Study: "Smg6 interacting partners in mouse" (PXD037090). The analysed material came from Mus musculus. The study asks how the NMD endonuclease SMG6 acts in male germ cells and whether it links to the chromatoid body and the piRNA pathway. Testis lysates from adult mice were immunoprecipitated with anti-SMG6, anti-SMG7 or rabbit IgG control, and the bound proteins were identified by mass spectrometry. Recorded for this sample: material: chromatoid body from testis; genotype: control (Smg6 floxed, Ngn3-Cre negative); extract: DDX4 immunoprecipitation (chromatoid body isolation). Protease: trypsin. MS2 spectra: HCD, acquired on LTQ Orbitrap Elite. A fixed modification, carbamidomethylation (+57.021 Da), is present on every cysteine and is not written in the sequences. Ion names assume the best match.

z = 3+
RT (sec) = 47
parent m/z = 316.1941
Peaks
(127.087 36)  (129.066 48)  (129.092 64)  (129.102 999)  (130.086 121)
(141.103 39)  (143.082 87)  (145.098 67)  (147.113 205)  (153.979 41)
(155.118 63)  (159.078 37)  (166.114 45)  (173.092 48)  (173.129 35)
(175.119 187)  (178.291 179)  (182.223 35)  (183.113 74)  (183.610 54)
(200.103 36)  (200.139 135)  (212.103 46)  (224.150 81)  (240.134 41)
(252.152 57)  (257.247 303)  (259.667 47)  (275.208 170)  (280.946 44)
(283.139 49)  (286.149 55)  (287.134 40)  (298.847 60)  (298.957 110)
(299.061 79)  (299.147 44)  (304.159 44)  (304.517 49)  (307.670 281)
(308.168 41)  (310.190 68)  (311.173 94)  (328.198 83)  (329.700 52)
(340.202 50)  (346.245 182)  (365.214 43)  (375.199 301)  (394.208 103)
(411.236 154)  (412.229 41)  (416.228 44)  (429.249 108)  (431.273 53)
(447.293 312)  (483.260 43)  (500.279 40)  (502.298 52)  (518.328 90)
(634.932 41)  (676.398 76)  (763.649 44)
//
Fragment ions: 127.087 -> b3-H2O^2+ | 129.102 -> y1-H2O | 130.086 -> y1-NH3 | 147.113 -> y1 | 183.113 -> b2-NH3 | 200.103 -> int. AAG | 200.139 -> b2 | 224.150 -> y4^2+ | 259.667 -> y5^2+ | 275.208 -> y2 | 310.190 -> y6^2+ | 311.173 -> b4-NH3 | 328.198 -> b4 | 329.700 -> y7-H2O^2+ | 346.245 -> y3 | 365.214 -> y8-H2O^2+ | 411.236 -> b5-H2O | 429.249 -> b5 | 447.293 -> y4 | 483.260 -> b6-NH3 | 500.279 -> b6 | 518.328 -> y5 | 676.398 -> y7
Peptide: KAAGTATAKK (confidence 0.99)
PTMs: none; Molecular formula: C40H75N13O13; Explained intensity: 51%; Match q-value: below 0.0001; From protein: Histone H1.4 (H1-4, P43274); Measured neutral mass: 945.560 Da; Residues whose order the peaks leave open: K1-A2